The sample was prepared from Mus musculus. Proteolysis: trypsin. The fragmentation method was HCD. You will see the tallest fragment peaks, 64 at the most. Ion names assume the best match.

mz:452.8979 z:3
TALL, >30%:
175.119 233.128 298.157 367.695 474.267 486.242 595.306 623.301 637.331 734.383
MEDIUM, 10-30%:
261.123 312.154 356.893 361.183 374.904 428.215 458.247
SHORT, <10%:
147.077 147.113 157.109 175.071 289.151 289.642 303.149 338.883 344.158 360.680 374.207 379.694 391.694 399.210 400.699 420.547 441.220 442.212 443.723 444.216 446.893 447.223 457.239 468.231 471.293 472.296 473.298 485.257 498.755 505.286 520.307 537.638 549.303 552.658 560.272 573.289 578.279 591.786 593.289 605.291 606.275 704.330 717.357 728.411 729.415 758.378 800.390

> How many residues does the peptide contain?
11 residues long.

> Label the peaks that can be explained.
y1 at 175.119; y3 at 361.183; y4 at 474.267; y5 at 637.331; y6 at 734.383; y6(2+) at 367.695; b3 at 399.210; b4 at 486.242; b5 at 623.301; b5(2+) at 312.154; b6(2+) at 360.680; b7(2+) at 442.212; b8(2+) at 498.755; b10(2+) at 591.786; y1-H2O at 157.109; y3-NH3 at 344.158; y4-NH3 at 457.239; y6-NH3 at 717.357; b4-H2O at 468.231; b5-H2O at 605.291; b5-NH3 at 606.275; b5-H2O(2+) at 303.149; a4 at 458.247; a5 at 595.306; precursor-H2O(3+) at 446.893; precursor-NH3(3+) at 447.223; internal PY-CO at 233.128; internal PY at 261.123; internal PYL at 374.207; internal PYLAD at 560.272

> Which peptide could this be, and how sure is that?
RQNSHPYLADR 99%

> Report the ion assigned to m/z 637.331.
That's y5 at m/z 637.331, in other words the last 5 residues (YLADR), charge 1+.

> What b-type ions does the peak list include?
b3, b4, b5, b6, b7, b8 and b10.

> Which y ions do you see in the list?
y1, y3, y4, y5 and y6.

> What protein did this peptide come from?
RNA-binding protein 7 (Rbm7, Q9CQT2), residues 200 to 210.